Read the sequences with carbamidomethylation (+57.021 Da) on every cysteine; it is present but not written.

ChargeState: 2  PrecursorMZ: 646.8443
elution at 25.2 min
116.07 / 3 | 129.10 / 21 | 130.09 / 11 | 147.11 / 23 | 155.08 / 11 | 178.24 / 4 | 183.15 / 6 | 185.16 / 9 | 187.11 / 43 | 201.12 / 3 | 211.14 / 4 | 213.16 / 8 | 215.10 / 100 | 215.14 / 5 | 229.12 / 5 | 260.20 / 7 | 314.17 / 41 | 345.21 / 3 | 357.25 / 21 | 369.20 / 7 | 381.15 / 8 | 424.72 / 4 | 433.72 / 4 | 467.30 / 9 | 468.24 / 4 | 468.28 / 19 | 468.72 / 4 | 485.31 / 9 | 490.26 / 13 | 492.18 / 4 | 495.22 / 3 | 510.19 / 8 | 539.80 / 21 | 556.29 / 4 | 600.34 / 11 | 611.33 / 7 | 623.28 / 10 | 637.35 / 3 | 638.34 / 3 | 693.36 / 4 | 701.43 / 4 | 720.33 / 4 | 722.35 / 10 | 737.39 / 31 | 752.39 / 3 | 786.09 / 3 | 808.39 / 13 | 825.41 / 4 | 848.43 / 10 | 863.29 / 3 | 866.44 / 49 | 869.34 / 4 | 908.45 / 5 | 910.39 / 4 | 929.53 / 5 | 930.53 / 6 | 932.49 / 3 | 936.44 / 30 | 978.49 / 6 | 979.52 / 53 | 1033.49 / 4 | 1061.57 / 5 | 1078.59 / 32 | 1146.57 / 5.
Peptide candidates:
1. AE[+14.0157]VIEHDQPIK - 90%
Modifications: methylation on E2
Calculated mass: 1291.6772 Da
Share of listed intensity explained: 85%
Cleavages seen: 10 of 10
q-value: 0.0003
Neutral mass: 1291.674 Da
Residues the ladder does not order: none
Marked peaks:
147.11,y1
260.20,y2
357.25,y3
485.31,y4
600.34,y5
737.39,y6
369.20,y6 2+
866.44,y7
433.72,y7 2+
979.52,y8
490.26,y8 2+
1078.59,y9
539.80,y9 2+
611.33,y10 2+
215.10,b2
314.17,b3
556.29,b5
693.36,b6
808.39,b7
936.44,b8
468.72,b8 2+
1033.49,b9
1146.57,b10
129.10,y1-H2O
130.09,y1-NH3
467.30,y4-H2O
468.28,y4-NH3
848.43,y7-H2O
424.72,y7-H2O 2+
1061.57,y9-NH3
187.11,a2
908.45,a8
638.34,precursor-NH3 2+
183.15,int. PI-CO
185.16,int. VI-CO
211.14,int. PI
213.16,int. VI
381.15,int. HDQ
495.22,int. IEHD
510.19,int. EHDQ

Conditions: In terms of species, the sample is from Prevotella intermedia ATCC 25611 = DSM 20706. Recorded for this sample: strain: ATCC 25611. Peptides were generated by digestion with trypsin. Instrument for these spectra: Orbitrap Fusion Lumos.